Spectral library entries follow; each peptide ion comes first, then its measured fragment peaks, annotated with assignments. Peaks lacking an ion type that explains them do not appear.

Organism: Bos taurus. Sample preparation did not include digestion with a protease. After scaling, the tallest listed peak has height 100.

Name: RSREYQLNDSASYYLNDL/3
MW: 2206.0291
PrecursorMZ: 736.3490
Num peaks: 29
132.102 2 y1
136.075 15 Y immonium
228.134 2 internal-LN
230.076 5 internal-ND
247.128 4 y2
343.160 3 y3-H2O
361.170 3 y3
506.223 1 internal-YLND
923.937 3 b15(2+)
1162.550 16 b9
1249.589 3 b10
1292.627 3 a11
1320.623 7 b11
1379.661 2 a12
1389.645 16 b12-H2O
1407.655 22 b12
1542.723 23 a13
1552.704 7 b13-H2O
1570.719 71 b13
1705.786 29 a14
1715.767 3 b14-H2O
1733.781 100 b14
1818.869 16 a15
1828.844 1 b15-H2O
1846.865 40 b15
1932.915 4 a16
1960.906 34 b16
2058.912 4 b17-NH3
2075.931 43 b17
Posterior probability: 0.99

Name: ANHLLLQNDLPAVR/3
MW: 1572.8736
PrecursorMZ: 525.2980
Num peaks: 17
110.071 22 H immonium
141.102 5 internal-PA-CO
169.097 6 internal-PA
175.119 5 y1
323.145 9 b3
345.224 5 y3
425.250 4 y4-NH3
436.229 15 b4
442.276 100 y4
549.313 32 b5
555.360 17 y5
662.398 20 b6
670.387 13 y6
784.430 22 y7
790.460 12 b7
1002.496 13 b9-NH3
1019.525 26 b9
Posterior probability: 0.99

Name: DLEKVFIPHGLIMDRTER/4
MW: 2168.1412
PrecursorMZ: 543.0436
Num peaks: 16
201.123 3 a2
229.118 1 b2
732.390 3 b6
845.475 2 b7
1090.563 9 y9
1227.622 8 y10
1306.664 2 y11-H2O
1324.675 27 y11
1437.756 2 y12
1584.826 5 y13
1683.896 5 y14
1811.987 5 y15
1923.022 6 y16-H2O
1941.029 5 y16
2054.116 3 y17
2169.140 100 precursor
Posterior probability: 0.99